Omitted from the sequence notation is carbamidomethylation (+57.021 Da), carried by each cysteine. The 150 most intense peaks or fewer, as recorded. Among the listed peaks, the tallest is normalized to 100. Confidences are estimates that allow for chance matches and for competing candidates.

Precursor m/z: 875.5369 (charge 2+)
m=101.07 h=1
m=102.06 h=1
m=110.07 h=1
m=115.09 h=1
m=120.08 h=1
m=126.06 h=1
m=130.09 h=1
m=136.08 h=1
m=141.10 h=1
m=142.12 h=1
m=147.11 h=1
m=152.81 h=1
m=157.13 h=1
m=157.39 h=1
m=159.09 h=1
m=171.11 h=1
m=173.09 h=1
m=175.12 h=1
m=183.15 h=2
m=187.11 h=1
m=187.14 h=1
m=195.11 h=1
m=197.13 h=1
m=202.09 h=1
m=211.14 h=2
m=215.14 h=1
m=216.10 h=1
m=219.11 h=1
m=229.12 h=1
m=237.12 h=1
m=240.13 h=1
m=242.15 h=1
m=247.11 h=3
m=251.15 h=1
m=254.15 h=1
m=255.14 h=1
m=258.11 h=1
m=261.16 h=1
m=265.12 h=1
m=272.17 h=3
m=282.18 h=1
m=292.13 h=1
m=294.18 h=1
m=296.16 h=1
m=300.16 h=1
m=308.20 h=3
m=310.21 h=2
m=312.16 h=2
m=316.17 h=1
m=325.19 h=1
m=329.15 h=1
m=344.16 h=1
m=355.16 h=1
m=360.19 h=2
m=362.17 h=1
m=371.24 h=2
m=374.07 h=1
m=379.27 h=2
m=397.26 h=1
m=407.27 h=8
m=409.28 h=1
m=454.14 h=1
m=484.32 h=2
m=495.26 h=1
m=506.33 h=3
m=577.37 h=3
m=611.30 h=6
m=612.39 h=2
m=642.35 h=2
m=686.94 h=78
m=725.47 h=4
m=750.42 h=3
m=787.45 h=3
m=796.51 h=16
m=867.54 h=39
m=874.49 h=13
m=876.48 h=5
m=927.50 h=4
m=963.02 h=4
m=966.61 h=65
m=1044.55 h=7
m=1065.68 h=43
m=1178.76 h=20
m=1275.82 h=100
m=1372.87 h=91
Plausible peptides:
  YTLPPLVVAALQLVPR (prob. 99%)
Mods: none; Calculated monoisotopic mass: 1749.0553 Da; Intensity explained: 87%; Source protein: Vacuolar protein sorting-associated protein 35 (BN1205_102760, B6KFQ5); Species: Toxoplasma gondii; Measured neutral mass: 1749.059 Da; Residues the ladder does not order: Y1-T2
Fragment annotation: 175.12 y1 +R; 272.17 y2 +P; 371.24 y3 +V; 484.32 y4 +L; 612.39 y5 +Q; 725.47 y6 +L; 796.51 y7 +A; 867.54 y8 +A; 966.61 y9 +V; 1065.68 y10 +V; 1178.76 y11 +L; 1275.82 y12 +P; 1372.87 y13 +P; 686.94 y13++; 265.12 b2 +YT; 255.14 y2-NH3; 247.11 b2-H2O; 360.19 b3-H2O; 237.12 a2; 171.11 internal VA; 183.15 internal LP-CO; 187.14 internal TL-CO; 195.11 internal PP; 197.13 internal VP; 211.14 internal LP; 215.14 internal TL; 242.15 internal LQ; 308.20 internal LPP; 310.21 internal PLV; 407.27 internal PPLV; 409.28 internal PLVV; 506.33 internal PPLVV; 577.37 internal PPLVVA; 101.07 imm Q; 136.08 imm Y

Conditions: The study covers Homo sapiens and Toxoplasma gondii RH. Recorded for this sample: strain: RH AP2XII-1 mAID / AP2XI-2 mAID; material: infected human foreskin fibroblast cells; genotype: AP2XII-1 and AP2XI-2 conditional double knockdown (auxin-inducible degron); treatment: indole-3-acetic acid (AP2 depletion); time: 48 h; medium: DMEM with 10% fetal bovine serum. Protease for the digest: trypsin. Spectrometer: Q Exactive HF.